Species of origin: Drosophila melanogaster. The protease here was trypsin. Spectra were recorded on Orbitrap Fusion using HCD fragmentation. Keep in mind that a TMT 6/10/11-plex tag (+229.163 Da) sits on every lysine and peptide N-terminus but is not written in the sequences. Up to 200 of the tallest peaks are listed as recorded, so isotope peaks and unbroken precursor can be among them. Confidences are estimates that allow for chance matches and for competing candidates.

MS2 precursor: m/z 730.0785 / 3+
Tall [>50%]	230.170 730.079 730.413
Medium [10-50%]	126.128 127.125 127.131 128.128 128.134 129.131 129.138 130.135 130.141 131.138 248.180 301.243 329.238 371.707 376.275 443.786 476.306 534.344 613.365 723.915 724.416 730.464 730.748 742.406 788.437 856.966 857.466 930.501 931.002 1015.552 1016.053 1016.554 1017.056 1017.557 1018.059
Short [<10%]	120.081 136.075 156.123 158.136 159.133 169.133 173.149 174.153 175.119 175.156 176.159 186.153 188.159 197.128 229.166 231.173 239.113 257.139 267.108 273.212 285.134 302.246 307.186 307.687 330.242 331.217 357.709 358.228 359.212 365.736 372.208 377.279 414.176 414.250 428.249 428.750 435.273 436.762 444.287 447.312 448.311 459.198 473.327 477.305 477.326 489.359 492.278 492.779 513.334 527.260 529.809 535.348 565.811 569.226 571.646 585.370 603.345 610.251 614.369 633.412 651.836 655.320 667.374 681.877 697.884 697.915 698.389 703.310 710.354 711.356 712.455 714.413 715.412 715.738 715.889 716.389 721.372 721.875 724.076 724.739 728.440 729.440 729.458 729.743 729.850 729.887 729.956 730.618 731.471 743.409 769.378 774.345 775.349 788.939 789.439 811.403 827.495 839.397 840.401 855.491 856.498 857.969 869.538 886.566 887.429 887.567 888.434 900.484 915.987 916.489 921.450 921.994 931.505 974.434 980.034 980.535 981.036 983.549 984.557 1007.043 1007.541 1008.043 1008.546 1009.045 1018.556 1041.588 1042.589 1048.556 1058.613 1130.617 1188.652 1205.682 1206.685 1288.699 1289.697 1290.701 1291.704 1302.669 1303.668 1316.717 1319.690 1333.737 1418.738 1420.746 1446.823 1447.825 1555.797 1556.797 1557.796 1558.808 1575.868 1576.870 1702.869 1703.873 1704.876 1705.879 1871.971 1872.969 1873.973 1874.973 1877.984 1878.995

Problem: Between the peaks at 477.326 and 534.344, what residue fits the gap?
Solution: The gap comes to 57.018. The residue that fits is glycine (G), residue mass 57.021.

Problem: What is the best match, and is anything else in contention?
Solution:
- VFHELQFGDRPVGTK, probability 99%

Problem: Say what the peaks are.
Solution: 120.081 immonium F, 126.128 tag reporter, 127.125 tag reporter, 127.131 tag reporter, 128.128 tag reporter, 128.134 tag reporter, 129.131 tag reporter, 129.138 tag reporter, 130.135 tag reporter, 130.141 tag reporter, 131.138 tag reporter, 169.133 internal-PV-CO, 197.128 internal-PV, 230.170 cleaved tag, 231.173 cleaved tag+i, 239.113 internal-HE-CO, 257.139 internal-FH-CO, 267.108 internal-HE, 285.134 internal-FH, 301.243 a1, 302.246 a1+i, 307.186 b3²⁺, 307.687 b3²⁺+i, 329.238 b1, 330.242 b1+i, 365.736 y5²⁺, 371.707 b4²⁺, 372.208 b4²⁺+i, 376.275 y1, 377.279 y1+i, 414.176 internal-FHE, 428.249 b5²⁺, 428.750 b5²⁺+i, 435.273 y6-NH3²⁺, 443.786 y6²⁺, 444.287 y6²⁺+i, 448.311 a2, 476.306 b2, 477.305 b2+i, 477.326 y2, 492.278 b6²⁺, 492.779 b6²⁺+i, 527.260 internal-FHEL, 529.809 y8²⁺, 534.344 y3, 535.348 y3+i, 565.811 b7²⁺, 571.646 y13³⁺, 585.370 a3, 603.345 y9²⁺, 613.365 b3, 614.369 b3+i, 633.412 y4, 651.836 b9²⁺, 667.374 y10²⁺, 712.455 y5-H2O, 714.413 a4, 715.412 a4+i, 721.372 b10-NH3²⁺, 721.875 b10-NH3²⁺+i, 723.915 y11²⁺, 724.076 p-H2O³⁺, 724.416 y11²⁺+i, 730.079 p³⁺, 730.413 p³⁺+i, 730.748 p³⁺+2i, 742.406 b4, 743.409 b4+i, 788.437 y12²⁺, 788.939 y12²⁺+i, 789.439 y12²⁺+2i, 827.495 a5, 855.491 b5, 856.498 b5+i, 856.966 y13²⁺, 857.466 y13²⁺+i, 857.969 y13²⁺+2i, 869.538 y6-NH3, 886.566 y6, 887.567 y6+i, 921.994 y14-NH3²⁺, 930.501 y14²⁺, 931.002 y14²⁺+i, 931.505 y14²⁺+2i, 983.549 b6, 984.557 b6+i, 1041.588 y8-NH3, 1042.589 y8-NH3+i, 1058.613 y8, 1130.617 b7, 1188.652 y9-NH3, 1205.682 y9, 1206.685 y9+i, 1302.669 b9, 1303.668 b9+i, 1316.717 y10-NH3, 1333.737 y10, 1446.823 y11, 1447.825 y11+i, 1575.868 y12, 1576.870 y12+i